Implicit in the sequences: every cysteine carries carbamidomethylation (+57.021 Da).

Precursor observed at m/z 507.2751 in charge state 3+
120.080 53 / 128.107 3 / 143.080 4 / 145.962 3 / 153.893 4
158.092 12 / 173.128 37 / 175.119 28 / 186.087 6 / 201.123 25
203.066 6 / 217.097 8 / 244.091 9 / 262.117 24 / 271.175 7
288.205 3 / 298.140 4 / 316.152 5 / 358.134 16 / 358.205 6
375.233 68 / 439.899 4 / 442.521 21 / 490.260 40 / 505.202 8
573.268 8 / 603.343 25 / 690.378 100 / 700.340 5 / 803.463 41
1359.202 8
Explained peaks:
* 175.119 = y1+
* 288.205 = y2+
* 375.233 = y3+
* 490.260 = y4+
* 603.343 = y5+
* 690.378 = y6+
* 803.463 = y7+
* 262.117 = b2+
* 505.202 = b5+
* 158.092 = y1-NH3+
* 271.175 = y2-NH3+
* 358.205 = y3-NH3+
* 700.340 = b7-NH3+
* 173.128 = int(IS-CO)
* 186.087 = int(NA)
* 201.123 = int(IS)
* 203.066 = int(DS)
* 244.091 = int(AGD)
* 298.140 = int(SLD-H2O)
* 316.152 = int(SLD)
* 358.134 = int(NAGD)
* 120.080 = imm. F
What it could be: {"FNAGDIVISLDSLR": "high"}
Modifications: none; Molecular formula: C67H110N18O22; Precursor error: -0.5 ppm; Bonds covered: 9 of 13; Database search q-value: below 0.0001

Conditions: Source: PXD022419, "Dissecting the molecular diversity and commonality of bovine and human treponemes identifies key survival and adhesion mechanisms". Sample details: material: cell pellet. Digestion enzyme: trypsin. For these measurements the instrument was Q Exactive.